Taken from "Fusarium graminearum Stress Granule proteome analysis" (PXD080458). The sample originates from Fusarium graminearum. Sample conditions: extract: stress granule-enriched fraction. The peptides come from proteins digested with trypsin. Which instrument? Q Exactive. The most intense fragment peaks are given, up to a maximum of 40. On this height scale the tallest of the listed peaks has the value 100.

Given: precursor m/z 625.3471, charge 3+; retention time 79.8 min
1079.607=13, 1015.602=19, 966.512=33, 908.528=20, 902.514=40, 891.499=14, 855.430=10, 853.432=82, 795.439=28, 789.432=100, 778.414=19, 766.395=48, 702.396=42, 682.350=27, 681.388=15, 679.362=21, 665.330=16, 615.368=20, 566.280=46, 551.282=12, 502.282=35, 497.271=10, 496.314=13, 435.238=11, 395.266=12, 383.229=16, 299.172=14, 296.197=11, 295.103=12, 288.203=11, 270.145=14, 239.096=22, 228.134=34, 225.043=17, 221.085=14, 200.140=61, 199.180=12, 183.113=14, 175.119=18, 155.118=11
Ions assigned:
175.119  y1
200.140  a2
228.134  b2
270.145  PTA internal
288.203  y2
299.172  b3
383.229  PTAL internal
435.238  y3
496.314  PTALL internal
502.282  y4-CH4SO
566.280  y4
615.368  y5-CH4SO
665.330  b7-NH3
679.362  y5
682.350  b7
702.396  y6-CH4SO
766.395  y6
778.414  b8-NH3
789.432  y7-CH4SO
795.439  b8
853.432  y7
891.499  b9-NH3
902.514  y8-CH4SO
908.528  b9
966.512  y8
1015.602  y9-CH4SO
1079.607  y9
Peptide matches:
1. NLANPTALLLSSIMM[+15.9949]LR: 0.95
Modified residues: oxidation on M15; Molecular formula: C81H144N22O24S2; Theoretical neutral mass: 1873.0165 Da; Precursor mass error: +1.6 ppm; Share of listed intensity explained: 83%; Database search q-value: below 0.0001; Taxon: Gibberella zeae; Order not shown by the fragments: N1-L2, N4-A7